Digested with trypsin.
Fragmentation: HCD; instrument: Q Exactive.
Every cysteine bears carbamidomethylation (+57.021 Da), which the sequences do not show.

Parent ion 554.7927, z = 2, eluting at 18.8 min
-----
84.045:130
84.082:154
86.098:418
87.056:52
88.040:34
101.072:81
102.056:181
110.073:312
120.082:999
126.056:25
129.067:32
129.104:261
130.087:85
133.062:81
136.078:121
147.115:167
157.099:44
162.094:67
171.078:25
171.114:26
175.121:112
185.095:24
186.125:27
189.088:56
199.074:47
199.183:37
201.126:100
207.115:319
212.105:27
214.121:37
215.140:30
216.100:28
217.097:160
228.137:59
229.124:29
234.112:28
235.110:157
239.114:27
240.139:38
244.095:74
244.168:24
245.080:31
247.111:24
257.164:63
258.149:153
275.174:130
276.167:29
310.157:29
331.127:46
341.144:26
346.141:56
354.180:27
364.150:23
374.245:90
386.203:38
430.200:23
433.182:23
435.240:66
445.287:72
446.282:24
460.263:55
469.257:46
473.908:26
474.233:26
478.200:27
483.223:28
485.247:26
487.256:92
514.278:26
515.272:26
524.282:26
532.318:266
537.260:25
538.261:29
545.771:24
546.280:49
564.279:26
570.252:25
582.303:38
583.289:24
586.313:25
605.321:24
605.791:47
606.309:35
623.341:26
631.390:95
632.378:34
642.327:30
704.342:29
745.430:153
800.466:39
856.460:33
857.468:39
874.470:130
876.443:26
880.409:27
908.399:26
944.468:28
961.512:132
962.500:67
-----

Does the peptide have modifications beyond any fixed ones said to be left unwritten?
The answer is no.

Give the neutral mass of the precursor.
First m/z − 1.00728, then × 2: 1107.571 Da.

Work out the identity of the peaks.
147.115: y1 +K; 275.174: y2 +Q; 374.245: y3 +V; 445.287: y4 +A; 532.318: y5 +S; 631.390: y6 +V; 745.430: y7 +N; 874.470: y8 +E; 961.512: y9 +S; 235.110: b2 +FS; 364.150: b3 +E; 478.200: b4 +N; 129.104: y1-H2O; 130.087: y1-NH3; 257.164: y2-H2O; 258.149: y2-NH3; 856.460: y8-H2O; 944.468: y9-NH3; 217.097: b2-H2O; 346.141: b3-H2O; 207.115: a2; 546.280: p-NH3++; 171.114: int AV; 186.125: int NV-CO; 214.121: int NV; 216.100: int EN-CO; 228.137: int VQ; 244.095: int EN; 331.127: int SEN; 430.200: int SENV; 84.045: immonium E-H2O; 84.082: immonium K-NH3; 87.056: immonium N; 101.072: immonium Q; 102.056: immonium E; 120.082: immonium F

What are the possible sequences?
1. FSENVSAVQK (confident)

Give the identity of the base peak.
The ion observed at m/z 120.082 is immonium F. It represents the immonium ion of phenylalanine.

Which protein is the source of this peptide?
Serine/threonine-protein kinase N2 (PKN2, Q16513), residues 24 to 33.

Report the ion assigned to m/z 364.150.
m/z 364.150 is assigned as b3, that is, the first 3 residues (FSE), charge 1+.

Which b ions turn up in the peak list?
b2, b3 and b4.